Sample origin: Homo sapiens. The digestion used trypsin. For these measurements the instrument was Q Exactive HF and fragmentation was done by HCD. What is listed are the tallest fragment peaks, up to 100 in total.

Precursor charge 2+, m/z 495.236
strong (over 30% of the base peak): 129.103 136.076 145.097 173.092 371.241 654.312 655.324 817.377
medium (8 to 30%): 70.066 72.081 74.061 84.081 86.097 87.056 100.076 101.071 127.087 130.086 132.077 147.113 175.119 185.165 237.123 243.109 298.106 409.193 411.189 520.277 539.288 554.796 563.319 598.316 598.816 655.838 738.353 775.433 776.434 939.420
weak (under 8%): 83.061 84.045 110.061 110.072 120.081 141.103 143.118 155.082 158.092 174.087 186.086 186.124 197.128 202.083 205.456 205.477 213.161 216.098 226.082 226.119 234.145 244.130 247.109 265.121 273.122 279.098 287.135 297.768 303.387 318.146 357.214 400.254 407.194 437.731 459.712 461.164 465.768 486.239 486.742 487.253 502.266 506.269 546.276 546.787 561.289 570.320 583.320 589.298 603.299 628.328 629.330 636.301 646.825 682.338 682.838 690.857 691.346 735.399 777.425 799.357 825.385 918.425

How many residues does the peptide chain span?
Its length is 8 residues.

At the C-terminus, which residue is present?
Lysine [K].

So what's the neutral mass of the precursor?
Multiplying (m/z − 1.00728) by 2 gives a neutral mass of 988.457 Da.

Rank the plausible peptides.
ATYDKLC(triox)K 0.90

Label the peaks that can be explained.
m/z 145.097: a2
m/z 654.312: y5
m/z 136.076: immonium Y
m/z 173.092: b2
m/z 817.377: y6
m/z 129.103: y1-H2O
m/z 74.061: immonium T
m/z 539.288: y4
m/z 86.097: immonium L/I
m/z 84.081: immonium K-NH3
m/z 520.277: internal YDKL
m/z 147.113: y1
m/z 411.189: y3
m/z 298.106: y2
m/z 409.193: y6^2+
m/z 130.086: y1-NH3
m/z 407.194: internal YDK
m/z 155.082: b2-H2O
m/z 799.357: y6-H2O
m/z 318.146: b3-H2O
m/z 357.214: internal DKL
m/z 636.301: y5-H2O
m/z 918.425: y7
m/z 459.712: y7^2+

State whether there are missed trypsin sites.
1, after K5.

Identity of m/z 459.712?
m/z 459.712 is labelled y7^2+, which refers to the last 7 residues (TYDKLCK), charge 2+.